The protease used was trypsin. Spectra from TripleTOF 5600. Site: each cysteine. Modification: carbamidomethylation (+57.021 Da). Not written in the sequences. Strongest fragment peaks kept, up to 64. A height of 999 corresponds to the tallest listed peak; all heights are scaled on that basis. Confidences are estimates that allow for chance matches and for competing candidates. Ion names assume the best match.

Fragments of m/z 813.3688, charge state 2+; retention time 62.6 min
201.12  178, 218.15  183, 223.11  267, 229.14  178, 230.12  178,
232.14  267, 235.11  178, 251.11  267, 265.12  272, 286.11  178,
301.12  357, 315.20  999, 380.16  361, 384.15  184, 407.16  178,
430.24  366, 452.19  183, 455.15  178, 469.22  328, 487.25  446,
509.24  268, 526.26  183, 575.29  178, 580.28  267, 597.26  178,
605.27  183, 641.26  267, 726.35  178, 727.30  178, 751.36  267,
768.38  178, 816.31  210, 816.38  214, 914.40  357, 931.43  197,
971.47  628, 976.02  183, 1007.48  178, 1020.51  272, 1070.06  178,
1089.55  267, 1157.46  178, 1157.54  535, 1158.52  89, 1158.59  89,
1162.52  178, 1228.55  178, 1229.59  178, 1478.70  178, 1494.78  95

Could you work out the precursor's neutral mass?
Applying (m/z − 1.00728) × 2 yields 1624.723 Da.

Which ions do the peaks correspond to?
y2 218.15
y3 315.20
y5 487.25
y7 751.36
y10 1157.54
y11 1228.55
b2 235.11
b4 469.22
b3-H2O 380.16

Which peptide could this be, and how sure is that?
FSYAWGYYTGDPAK
Match probability: 99%

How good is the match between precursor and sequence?
The expected m/z is 813.3672, making the error +2.0 ppm.

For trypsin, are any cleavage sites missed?
Missed sites: 0.